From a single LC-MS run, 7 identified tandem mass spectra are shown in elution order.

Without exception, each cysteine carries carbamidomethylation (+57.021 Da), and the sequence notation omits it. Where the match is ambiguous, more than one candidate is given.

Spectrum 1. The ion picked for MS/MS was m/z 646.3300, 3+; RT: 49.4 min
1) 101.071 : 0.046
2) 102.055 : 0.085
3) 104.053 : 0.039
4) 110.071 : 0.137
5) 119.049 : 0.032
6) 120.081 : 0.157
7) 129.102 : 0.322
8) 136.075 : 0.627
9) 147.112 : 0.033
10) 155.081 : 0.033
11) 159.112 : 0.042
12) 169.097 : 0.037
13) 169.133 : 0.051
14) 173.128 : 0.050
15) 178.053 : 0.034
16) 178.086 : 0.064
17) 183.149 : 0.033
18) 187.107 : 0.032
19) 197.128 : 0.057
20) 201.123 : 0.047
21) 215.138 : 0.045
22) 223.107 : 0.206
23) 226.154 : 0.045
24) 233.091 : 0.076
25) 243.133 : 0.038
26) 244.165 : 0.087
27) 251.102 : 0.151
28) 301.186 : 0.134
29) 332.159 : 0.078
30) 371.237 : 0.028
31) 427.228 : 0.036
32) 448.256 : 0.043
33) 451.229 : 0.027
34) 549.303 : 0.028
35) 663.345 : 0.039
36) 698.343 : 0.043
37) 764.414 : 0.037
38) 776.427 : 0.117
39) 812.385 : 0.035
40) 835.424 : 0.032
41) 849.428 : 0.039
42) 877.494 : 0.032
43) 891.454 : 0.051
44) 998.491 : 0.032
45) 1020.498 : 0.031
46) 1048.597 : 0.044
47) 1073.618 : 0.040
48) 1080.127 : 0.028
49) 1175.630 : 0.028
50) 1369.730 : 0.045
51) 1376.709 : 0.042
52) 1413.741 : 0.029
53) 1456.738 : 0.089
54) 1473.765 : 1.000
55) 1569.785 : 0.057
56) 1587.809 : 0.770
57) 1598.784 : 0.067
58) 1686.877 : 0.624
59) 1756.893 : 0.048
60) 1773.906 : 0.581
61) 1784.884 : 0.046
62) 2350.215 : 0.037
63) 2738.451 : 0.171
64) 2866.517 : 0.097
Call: YSVNPTRVEDLNTFGPK (high)
Error: -0.4 ppm; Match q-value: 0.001; Stretches of unproven order: T6-V8
Fragment ions: 102.055 -> imm(E), 120.081 -> imm(F), 129.102 -> y1-H2O, 136.075 -> imm(Y), 147.112 -> y1, 155.081 -> internal GP, 159.112 -> internal SV-CO, 169.097 -> internal SV-H2O, 187.107 -> internal SV, 223.107 -> a2, 226.154 -> y2-H2O, 233.091 -> b2-H2O, 244.165 -> y2, 251.102 -> b2, 301.186 -> y3, 332.159 -> b3-H2O, 448.256 -> y4, 549.303 -> y5, 663.345 -> y6, 698.343 -> internal PTRVED, 776.427 -> y7, 835.424 -> y15-NH3++, 891.454 -> y8, 1020.498 -> y9, 1376.709 -> y12, 1456.738 -> y13-NH3, 1473.765 -> y13, 1569.785 -> y14-H2O, 1587.809 -> y14, 1686.877 -> y15, 1756.893 -> y16-NH3, 1773.906 -> y16

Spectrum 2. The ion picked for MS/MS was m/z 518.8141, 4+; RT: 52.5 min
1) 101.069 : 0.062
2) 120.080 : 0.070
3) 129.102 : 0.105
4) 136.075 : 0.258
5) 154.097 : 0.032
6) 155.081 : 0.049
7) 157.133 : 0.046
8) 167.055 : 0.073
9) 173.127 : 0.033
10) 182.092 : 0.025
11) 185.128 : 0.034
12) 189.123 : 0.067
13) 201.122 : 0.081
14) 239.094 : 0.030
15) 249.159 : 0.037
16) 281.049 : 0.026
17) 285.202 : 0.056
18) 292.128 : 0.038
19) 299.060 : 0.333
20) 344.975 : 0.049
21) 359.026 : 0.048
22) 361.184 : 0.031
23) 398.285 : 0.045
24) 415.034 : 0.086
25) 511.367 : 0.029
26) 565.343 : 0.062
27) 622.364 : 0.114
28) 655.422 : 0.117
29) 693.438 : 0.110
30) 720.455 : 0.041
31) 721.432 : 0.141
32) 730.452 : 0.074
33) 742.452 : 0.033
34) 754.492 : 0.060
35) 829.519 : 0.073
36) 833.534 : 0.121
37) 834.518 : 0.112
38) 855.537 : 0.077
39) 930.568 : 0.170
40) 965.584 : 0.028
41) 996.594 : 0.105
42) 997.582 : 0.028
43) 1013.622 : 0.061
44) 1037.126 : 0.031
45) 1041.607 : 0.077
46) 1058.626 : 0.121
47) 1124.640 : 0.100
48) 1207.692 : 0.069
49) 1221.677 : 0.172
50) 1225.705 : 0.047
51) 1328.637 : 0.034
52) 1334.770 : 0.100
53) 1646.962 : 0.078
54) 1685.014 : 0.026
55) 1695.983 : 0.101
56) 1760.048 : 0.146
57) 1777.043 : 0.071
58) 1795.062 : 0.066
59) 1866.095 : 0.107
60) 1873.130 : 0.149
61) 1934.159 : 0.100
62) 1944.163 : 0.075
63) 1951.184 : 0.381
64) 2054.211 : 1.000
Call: QALLRGVLYQTVSRKVALG (high)
Error: +0.3 ppm; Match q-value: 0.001; Stretches of unproven order: R5-V7, L8-Y9, S13-A17, L18-G19
Fragment ions: 101.069 -> a1, 136.075 -> imm(Y), 157.133 -> internal AL-CO, 173.127 -> internal TV-CO, 182.092 -> b2-H2O, 185.128 -> internal AL, 189.123 -> y2, 201.122 -> internal TV, 285.202 -> internal RK, 292.128 -> internal YQ, 565.343 -> b5-NH3, 622.364 -> b11++, 720.455 -> b7-H2O, 721.432 -> b7-NH3, 730.452 -> y7, 829.519 -> y8, 833.534 -> b8-H2O, 834.518 -> b8-NH3, 930.568 -> y9, 996.594 -> b9-H2O, 997.582 -> b9-NH3, 1041.607 -> y10-NH3, 1058.626 -> y10, 1225.705 -> b11-H2O, 1334.770 -> y12, 1646.962 -> y15, 1695.983 -> b15-H2O, 1760.048 -> y16, 1795.062 -> b16-H2O, 1866.095 -> b17-H2O, 1873.130 -> y17, 1944.163 -> y18

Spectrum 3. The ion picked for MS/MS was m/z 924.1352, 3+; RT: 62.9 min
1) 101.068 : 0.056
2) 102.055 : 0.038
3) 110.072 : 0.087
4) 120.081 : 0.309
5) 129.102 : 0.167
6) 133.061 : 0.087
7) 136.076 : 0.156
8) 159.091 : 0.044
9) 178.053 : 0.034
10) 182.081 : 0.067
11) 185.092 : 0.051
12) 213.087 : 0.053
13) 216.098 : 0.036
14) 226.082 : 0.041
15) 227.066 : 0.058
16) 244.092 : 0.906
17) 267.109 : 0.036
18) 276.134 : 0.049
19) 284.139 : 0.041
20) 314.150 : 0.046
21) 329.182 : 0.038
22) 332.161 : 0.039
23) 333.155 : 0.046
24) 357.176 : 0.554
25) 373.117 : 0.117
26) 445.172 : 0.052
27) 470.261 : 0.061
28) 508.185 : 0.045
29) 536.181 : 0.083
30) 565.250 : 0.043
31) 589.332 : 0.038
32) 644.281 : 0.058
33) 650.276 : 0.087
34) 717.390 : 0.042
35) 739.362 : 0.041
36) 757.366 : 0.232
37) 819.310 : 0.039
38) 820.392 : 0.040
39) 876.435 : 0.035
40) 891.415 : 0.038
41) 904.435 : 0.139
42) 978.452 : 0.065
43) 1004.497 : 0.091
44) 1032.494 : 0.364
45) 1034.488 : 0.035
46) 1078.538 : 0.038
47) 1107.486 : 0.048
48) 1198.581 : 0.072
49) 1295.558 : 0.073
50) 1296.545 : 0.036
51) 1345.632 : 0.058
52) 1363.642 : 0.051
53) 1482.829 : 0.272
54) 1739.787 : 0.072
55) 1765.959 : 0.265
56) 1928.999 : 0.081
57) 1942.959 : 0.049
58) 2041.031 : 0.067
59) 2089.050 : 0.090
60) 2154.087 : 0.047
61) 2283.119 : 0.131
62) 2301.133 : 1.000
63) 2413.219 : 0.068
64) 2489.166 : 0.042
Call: DQILPDCYPWPAEVQKIQTKVNQ (fairly high)
Error: +1.5 ppm; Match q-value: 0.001; Stretches of unproven order: D1-Q2, P5-D6, C7-Y8, P9-W10, P11-I17, K20-Q23
Fragment ions: 102.055 -> imm(E), 136.076 -> imm(Y), 159.091 -> imm(W), 185.092 -> internal PD-CO, 213.087 -> internal PD, 216.098 -> a2, 226.082 -> b2-H2O, 227.066 -> b2-NH3, 244.092 -> b2, 284.139 -> internal PW, 329.182 -> a3, 357.176 -> b3, 373.117 -> internal PDC, 470.261 -> b4, 536.181 -> internal PDCY, 589.332 -> y5, 717.390 -> y6, 819.310 -> internal PDCYPW, 1482.829 -> y13, 1765.959 -> y15, 2089.050 -> y17, 2283.119 -> b19, 2301.133 -> y19

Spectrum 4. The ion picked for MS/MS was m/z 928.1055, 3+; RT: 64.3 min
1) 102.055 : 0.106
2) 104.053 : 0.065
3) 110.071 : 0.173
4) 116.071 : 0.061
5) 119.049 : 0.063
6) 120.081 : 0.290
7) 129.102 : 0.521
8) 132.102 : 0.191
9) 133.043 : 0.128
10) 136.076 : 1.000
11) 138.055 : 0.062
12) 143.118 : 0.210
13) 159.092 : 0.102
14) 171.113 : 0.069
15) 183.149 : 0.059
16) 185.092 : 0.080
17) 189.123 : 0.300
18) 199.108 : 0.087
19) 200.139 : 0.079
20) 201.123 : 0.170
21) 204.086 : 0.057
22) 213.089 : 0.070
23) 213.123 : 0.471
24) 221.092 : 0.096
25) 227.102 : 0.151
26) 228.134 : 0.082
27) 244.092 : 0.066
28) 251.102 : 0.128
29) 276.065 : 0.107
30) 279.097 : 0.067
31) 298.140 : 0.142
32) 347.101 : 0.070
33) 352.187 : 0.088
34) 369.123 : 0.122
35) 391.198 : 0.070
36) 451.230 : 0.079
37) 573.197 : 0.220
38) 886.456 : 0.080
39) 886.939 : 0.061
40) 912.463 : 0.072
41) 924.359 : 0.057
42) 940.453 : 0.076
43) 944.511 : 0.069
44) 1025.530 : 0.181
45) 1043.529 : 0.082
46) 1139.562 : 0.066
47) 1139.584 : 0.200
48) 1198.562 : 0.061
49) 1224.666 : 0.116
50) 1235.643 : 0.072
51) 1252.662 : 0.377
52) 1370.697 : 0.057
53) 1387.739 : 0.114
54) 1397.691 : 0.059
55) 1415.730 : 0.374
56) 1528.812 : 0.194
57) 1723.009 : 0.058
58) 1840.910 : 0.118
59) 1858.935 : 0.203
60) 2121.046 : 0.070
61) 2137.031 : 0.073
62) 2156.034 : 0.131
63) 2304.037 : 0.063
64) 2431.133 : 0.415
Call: AKTYREYLNLYLQDSPEACDYGL (high)
Error: -0.3 ppm; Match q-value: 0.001; Stretches of unproven order: A1-K2, T3-Y7, Q13-D14, P16-D20
Fragment ions: 102.055 -> imm(E), 132.102 -> y1, 133.043 -> imm(C(cam)), 136.076 -> imm(Y), 171.113 -> y2-H2O, 185.092 -> internal SP, 189.123 -> y2, 199.108 -> internal PE-CO, 200.139 -> b2, 221.092 -> internal YG, 227.102 -> internal PE, 228.134 -> internal LN, 244.092 -> internal QD, 251.102 -> internal DY-CO, 276.065 -> internal CD, 279.097 -> internal DY, 298.140 -> internal PEA, 347.101 -> internal ACD, 352.187 -> y3, 391.198 -> internal YLN, 573.197 -> internal PEACD, 886.456 -> b14++, 912.463 -> b7, 1025.530 -> b8, 1139.584 -> b9, 1224.666 -> a10, 1235.643 -> b10-NH3, 1252.662 -> b10, 1387.739 -> a11, 1415.730 -> b11, 1528.812 -> b12, 1840.910 -> b15-H2O, 1858.935 -> b15, 2431.133 -> b20

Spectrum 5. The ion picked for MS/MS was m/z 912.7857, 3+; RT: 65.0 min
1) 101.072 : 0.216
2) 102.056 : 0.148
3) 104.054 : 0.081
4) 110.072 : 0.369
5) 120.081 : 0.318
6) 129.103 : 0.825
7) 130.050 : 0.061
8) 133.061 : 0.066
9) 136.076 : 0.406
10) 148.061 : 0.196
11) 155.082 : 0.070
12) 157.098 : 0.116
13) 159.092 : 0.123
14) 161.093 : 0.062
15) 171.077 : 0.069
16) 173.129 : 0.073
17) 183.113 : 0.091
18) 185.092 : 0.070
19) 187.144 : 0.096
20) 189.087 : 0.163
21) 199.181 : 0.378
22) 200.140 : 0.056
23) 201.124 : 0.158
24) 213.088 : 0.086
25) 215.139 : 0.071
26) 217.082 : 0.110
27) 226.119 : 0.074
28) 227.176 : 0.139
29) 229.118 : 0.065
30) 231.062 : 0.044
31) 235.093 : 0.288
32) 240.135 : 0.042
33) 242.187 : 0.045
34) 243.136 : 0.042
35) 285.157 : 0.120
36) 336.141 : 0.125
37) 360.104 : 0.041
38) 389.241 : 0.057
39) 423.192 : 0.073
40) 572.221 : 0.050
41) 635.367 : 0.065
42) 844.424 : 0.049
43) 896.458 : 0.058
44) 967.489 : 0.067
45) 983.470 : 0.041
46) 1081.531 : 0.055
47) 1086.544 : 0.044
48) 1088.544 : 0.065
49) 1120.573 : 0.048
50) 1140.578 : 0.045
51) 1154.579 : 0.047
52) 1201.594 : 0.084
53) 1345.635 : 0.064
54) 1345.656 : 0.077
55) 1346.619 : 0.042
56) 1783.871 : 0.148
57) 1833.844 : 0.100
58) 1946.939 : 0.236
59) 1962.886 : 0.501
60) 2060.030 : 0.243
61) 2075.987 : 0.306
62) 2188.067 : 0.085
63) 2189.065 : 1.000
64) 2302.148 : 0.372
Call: IIGGTECIPHSRPYMAYLEIVTSE (fairly high)
Error: +2.0 ppm; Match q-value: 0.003; Stretches of unproven order: G3-I8, P9-A16
Fragment ions: 102.056 -> imm(E), 104.054 -> imm(M), 110.072 -> imm(H), 130.050 -> y1-H2O, 136.076 -> imm(Y), 148.061 -> y1, 161.093 -> internal TS-CO, 171.077 -> internal TS-H2O, 173.129 -> internal VT-CO, 183.113 -> internal VT-H2O, 189.087 -> internal TS, 199.181 -> a2, 201.124 -> internal VT, 215.139 -> internal LE-CO, 217.082 -> y2-H2O, 227.176 -> b2, 235.093 -> y2, 243.136 -> internal LE, 336.141 -> y3, 844.424 -> b8, 1783.871 -> b16, 1946.939 -> b17, 2060.030 -> b18, 2189.065 -> b19, 2302.148 -> b20

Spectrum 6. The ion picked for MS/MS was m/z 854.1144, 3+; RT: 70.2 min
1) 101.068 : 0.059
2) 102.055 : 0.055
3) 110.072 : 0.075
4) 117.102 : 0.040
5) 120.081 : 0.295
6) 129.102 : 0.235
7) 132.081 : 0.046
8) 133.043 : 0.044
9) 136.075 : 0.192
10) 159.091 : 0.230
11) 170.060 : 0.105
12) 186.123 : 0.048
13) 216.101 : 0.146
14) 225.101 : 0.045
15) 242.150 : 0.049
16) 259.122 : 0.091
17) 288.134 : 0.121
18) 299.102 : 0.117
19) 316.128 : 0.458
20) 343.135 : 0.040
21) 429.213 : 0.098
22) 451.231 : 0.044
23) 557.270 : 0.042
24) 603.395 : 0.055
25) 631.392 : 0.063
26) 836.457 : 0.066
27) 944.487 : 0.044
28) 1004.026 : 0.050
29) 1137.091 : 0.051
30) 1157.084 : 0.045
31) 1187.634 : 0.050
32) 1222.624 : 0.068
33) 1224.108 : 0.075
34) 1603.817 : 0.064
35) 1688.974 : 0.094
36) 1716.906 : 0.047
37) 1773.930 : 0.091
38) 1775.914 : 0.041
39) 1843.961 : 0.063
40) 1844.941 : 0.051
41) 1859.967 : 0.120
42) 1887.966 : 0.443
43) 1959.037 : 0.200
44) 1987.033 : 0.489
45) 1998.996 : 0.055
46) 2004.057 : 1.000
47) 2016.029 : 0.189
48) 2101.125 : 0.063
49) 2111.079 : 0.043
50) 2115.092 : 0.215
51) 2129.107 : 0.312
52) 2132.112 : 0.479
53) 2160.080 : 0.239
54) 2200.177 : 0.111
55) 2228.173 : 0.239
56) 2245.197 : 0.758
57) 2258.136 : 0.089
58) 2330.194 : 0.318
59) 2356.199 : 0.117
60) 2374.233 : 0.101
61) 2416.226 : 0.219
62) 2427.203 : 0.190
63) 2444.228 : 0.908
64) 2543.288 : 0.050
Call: WEIQPATFRCVLGRMSVQLGNV-[Amidated] (fairly high)
Error: +0.4 ppm; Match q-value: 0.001; Stretches of unproven order: P5-Q18
Fragment ions: 102.055 -> imm(E), 117.102 -> y1, 120.081 -> imm(F), 133.043 -> imm(C(cam)), 159.091 -> imm(W), 242.150 -> internal IQ, 288.134 -> a2, 316.128 -> b2, 429.213 -> b3, 557.270 -> b4, 1137.091 -> b19++, 1157.084 -> b20-NH3++, 1187.634 -> y21++, 1222.624 -> b21++, 1716.906 -> y15-H2O, 1987.033 -> y18-NH3, 2004.057 -> y18, 2115.092 -> y19-NH3, 2132.112 -> y19, 2160.080 -> b18, 2228.173 -> y20-NH3, 2245.197 -> y20, 2330.194 -> b20, 2374.233 -> y21, 2416.226 -> a21, 2427.203 -> b21-NH3, 2444.228 -> b21

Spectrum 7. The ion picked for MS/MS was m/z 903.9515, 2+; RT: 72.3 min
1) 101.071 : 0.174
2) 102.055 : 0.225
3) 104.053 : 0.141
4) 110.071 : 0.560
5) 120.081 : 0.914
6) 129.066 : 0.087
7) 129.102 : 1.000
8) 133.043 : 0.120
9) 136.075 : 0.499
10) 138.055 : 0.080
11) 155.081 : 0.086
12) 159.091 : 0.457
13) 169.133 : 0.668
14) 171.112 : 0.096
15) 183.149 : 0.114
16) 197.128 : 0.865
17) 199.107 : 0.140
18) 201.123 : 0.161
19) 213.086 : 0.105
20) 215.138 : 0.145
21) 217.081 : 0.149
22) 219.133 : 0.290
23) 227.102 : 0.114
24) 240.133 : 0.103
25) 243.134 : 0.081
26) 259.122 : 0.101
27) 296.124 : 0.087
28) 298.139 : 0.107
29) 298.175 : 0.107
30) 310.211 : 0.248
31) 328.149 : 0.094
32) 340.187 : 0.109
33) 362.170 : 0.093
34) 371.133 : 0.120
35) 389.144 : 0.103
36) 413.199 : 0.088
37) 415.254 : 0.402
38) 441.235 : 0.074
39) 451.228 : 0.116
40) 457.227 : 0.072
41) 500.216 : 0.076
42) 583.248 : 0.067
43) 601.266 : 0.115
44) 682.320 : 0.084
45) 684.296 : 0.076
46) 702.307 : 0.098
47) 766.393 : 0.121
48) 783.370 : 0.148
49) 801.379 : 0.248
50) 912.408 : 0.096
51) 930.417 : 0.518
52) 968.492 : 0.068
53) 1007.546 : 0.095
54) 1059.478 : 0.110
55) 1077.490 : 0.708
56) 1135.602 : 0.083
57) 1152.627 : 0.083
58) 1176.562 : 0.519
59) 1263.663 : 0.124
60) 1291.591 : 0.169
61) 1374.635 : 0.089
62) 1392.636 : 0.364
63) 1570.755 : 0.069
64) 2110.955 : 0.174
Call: TPELCTVEFVDTPVIS (fairly high)
Error: +7.0 ppm; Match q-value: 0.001; Stretches of unproven order: T1-P2, P13-V14, I15-S16
Fragment ions: 102.055 -> imm(E), 120.081 -> imm(F), 133.043 -> imm(C(cam)), 169.133 -> internal PV-CO, 171.112 -> a2, 197.128 -> internal PV, 199.107 -> b2, 201.123 -> y2-H2O, 215.138 -> internal EL-CO, 217.081 -> internal DT, 219.133 -> y2, 227.102 -> internal PE, 243.134 -> internal EL, 298.175 -> internal TPV, 310.211 -> internal PVI, 328.149 -> b3, 340.187 -> internal PEL, 362.170 -> internal FVD, 415.254 -> y4, 441.235 -> b4, 500.216 -> internal PELC, 583.248 -> b5-H2O, 601.266 -> b5, 684.296 -> b6-H2O, 702.307 -> b6, 783.370 -> b7-H2O, 801.379 -> b7, 912.408 -> b8-H2O, 930.417 -> b8, 1059.478 -> b9-H2O, 1077.490 -> b9, 1176.562 -> b10, 1291.591 -> b11, 1374.635 -> b12-H2O, 1392.636 -> b12, 1570.755 -> b14-H2O

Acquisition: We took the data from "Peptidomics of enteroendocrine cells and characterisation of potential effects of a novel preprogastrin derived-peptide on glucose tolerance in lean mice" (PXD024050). Taxon: Mus musculus. Prep note: protease digestion skipped. Acquired on Q Exactive.